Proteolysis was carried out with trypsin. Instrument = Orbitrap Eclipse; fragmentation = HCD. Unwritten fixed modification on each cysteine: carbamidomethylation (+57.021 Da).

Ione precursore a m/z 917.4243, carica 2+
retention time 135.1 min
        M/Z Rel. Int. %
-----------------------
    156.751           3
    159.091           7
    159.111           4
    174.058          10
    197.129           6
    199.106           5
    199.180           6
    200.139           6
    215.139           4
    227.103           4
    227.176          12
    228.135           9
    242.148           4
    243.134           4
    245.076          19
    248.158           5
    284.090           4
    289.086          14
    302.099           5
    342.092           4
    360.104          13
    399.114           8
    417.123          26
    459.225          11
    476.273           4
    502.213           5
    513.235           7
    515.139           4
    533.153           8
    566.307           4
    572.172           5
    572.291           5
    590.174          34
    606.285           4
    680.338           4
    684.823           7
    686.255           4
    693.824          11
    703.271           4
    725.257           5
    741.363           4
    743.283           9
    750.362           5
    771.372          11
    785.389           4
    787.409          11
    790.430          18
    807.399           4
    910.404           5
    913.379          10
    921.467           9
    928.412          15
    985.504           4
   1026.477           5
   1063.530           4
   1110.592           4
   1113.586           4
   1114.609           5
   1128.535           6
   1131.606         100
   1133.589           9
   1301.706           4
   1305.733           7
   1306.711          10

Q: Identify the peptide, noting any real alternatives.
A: [Acetyl]-MDEDGLPLMGSGIDLTK (prob. 90%)

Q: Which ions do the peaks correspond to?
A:
174.06: b_1+
197.13: internal LT-H2O
215.14: internal LT
245.08: internal DE
248.16: y_2+
284.09: internal EDG-H2O
289.09: b_2+
302.10: internal EDG
342.09: internal DED-H2O
360.10: internal DED
417.12: internal DEDG
476.27: y_4+
515.14: b_4-H2O+
533.15: b_4+
566.31: y_11++
572.17: b_5-H2O+
590.17: b_5+
790.43: y_8+
921.47: y_9+
1113.59: y_11-H2O+
1131.61: y_11+
1301.71: y_13+

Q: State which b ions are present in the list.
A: b1, b2, b4 and b5.